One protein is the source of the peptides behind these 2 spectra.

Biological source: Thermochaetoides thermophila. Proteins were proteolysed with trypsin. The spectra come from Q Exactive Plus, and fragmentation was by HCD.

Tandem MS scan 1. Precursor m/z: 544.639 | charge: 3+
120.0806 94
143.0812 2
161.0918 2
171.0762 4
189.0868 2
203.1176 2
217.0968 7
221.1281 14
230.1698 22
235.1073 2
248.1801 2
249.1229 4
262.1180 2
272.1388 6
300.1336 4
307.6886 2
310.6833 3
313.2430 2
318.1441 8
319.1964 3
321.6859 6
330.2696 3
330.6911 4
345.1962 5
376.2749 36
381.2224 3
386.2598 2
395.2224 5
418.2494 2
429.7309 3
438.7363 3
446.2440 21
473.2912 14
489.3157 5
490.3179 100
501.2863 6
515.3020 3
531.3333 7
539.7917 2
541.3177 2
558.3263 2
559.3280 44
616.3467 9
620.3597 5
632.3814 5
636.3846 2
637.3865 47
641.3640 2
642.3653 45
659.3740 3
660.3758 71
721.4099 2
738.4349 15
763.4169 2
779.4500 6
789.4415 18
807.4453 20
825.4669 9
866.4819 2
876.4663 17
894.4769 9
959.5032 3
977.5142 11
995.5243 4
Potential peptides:
1. [TMT6plex]-DTLTFSTFNK[TMT6plex] | firm
Labelled peaks: 120.0806 = imm. F, 161.0918 = internal ST-28, 171.0762 = internal ST-18, 189.0868 = internal ST, 217.0968 = internal FS-18, 221.1281 = internal TF-28, 230.1698 = tag ion, 235.1073 = internal FS, 249.1229 = internal TF, 262.1180 = internal FN, 310.6833 = y3-17(2+), 319.1964 = y3(2+), 345.1962 = b1, 376.2749 = y1, 418.2494 = a2, 446.2440 = b2, 473.2912 = y2-17, 490.3179 = y2, 531.3333 = a3, 541.3177 = b3-18, 559.3280 = b3, 620.3597 = y3-17, 632.3814 = a4, 637.3865 = y3, 642.3653 = b4-18, 660.3758 = b4, 721.4099 = y4-17, 738.4349 = y4, 779.4500 = a5, 807.4453 = b5, 825.4669 = y5, 866.4819 = a6, 876.4663 = b6-18, 894.4769 = b6, 977.5142 = b7-18, 995.5243 = b7

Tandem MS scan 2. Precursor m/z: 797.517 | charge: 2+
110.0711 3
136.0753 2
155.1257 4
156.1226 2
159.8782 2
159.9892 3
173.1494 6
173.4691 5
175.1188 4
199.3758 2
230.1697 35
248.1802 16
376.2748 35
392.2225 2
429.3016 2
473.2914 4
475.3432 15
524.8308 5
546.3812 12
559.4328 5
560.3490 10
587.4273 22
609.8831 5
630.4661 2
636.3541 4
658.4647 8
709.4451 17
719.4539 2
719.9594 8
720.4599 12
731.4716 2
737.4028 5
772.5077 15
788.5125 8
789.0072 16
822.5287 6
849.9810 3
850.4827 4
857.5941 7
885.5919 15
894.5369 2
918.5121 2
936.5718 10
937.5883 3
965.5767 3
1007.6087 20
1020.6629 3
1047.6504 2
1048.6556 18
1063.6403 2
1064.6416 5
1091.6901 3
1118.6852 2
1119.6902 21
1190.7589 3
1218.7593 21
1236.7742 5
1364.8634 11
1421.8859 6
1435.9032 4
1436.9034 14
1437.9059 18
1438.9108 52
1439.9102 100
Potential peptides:
1. [TMT6plex]-K[TMT6plex]ANIYAVK[TMT6plex] | firm
Labelled peaks: 136.0753 = imm. Y, 230.1697 = tag ion, 376.2748 = y1, 475.3432 = y2, 524.8308 = b5(2+), 546.3812 = y3, 559.4328 = a1, 560.3490 = b6(2+), 587.4273 = b1, 609.8831 = b7(2+), 630.4661 = a2, 658.4647 = b2, 709.4451 = y4, 772.5077 = b3, 788.5125 = p-18(2+), 789.0072 = p-17(2+), 822.5287 = y5, 857.5941 = a4, 885.5919 = b4, 936.5718 = y6, 1007.6087 = y7, 1020.6629 = a5, 1048.6556 = b5, 1091.6901 = a6, 1119.6902 = b6, 1190.7589 = a7, 1218.7593 = b7

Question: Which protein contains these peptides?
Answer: Serine-type endopeptidase-like protein (CTHT_0008160, G0RZZ4, Chaetomium thermophilum).

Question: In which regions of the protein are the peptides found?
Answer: DTLTFSTFNK (165-174), KANIYAVK (241-248).

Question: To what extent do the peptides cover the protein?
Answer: Sequence coverage is 3% (18 of 532 residues).